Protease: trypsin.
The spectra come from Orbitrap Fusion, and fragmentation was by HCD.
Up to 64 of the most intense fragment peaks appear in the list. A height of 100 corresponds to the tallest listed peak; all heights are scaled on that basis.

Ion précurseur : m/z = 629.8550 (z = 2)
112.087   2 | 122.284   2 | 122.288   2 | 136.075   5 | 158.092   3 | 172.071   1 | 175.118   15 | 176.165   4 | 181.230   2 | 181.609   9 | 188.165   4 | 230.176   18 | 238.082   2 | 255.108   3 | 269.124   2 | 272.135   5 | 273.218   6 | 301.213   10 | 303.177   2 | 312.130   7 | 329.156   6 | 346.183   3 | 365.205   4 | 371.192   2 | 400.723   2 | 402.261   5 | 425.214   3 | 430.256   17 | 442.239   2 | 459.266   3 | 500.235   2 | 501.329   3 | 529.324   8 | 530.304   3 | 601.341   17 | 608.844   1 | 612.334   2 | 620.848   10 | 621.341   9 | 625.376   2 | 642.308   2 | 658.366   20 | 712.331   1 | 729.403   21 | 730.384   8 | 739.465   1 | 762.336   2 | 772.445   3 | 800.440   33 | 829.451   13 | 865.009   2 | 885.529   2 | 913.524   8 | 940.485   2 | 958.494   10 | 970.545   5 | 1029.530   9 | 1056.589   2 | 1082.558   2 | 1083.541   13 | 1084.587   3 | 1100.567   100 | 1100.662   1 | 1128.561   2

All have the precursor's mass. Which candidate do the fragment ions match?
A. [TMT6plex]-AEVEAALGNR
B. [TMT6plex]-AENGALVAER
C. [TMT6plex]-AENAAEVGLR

Selected: A, [TMT6plex]-AEVEAALGNR.

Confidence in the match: 99%
Fragment ions: y1 at 175.118; y3 at 346.183; y4 at 459.266; y5 at 530.304; y6 at 601.341; y7 at 730.384; y8 at 829.451; y9 at 958.494; b1 at 301.213; b2 at 430.256; b3 at 529.324; b4 at 658.366; b5 at 729.403; b6 at 800.440; b7 at 913.524; b8 at 970.545; b9 at 1084.587; y1-NH3 at 158.092; y2-NH3 at 272.135; y3-NH3 at 329.156; y4-NH3 at 442.239; y9-H2O at 940.485; a2 at 402.261; a3 at 501.329; a6 at 772.445; a7 at 885.529; a9 at 1056.589; precursor-H2O²⁺ at 620.848; precursor-NH3²⁺ at 621.341; int(GN) at 172.071; int(VEAA) at 371.192; R-NH3 immonium at 112.087